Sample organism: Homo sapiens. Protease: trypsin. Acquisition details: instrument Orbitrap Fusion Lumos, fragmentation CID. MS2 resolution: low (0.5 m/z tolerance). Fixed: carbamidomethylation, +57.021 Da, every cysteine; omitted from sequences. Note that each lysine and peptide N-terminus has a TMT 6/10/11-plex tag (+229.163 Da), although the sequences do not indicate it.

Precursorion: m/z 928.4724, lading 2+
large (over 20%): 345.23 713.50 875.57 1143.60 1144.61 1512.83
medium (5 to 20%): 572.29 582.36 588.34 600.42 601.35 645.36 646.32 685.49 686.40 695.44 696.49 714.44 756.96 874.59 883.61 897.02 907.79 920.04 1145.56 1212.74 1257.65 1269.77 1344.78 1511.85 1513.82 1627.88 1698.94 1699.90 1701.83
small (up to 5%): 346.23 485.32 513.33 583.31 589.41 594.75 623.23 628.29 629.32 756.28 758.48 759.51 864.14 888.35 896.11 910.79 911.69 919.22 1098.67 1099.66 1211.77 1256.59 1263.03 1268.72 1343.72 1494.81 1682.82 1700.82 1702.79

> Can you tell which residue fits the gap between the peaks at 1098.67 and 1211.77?
The difference is 113.10, which corresponds to leucine or isoleucine (L/I), residue mass 113.08.

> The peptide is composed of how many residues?
Peptide length = 15 residues.

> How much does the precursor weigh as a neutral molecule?
Take the m/z, subtract 1.00728, multiply what remains by 2, and you get 1854.930 Da.

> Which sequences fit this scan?
- DPASLPQCLGPGCVR (99%)

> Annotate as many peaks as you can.
b1 at 345.23, a3 at 485.32, b3 at 513.33, b4-H2O at 582.36, b4-H2O isotope at 583.31, y5 at 588.34, b4 at 600.42, b4 isotope at 601.35, y6-NH3 at 628.29, y6 at 645.36, a5 at 685.49, b5-H2O at 695.44, b5 at 713.50, b5 isotope at 714.44, y7 at 758.48, b8 at 1098.67, y10 at 1143.60, b9 at 1211.77, y11 at 1256.59, b10 at 1268.72, y12 at 1343.72, y14-NH3 at 1494.81, y14 at 1511.85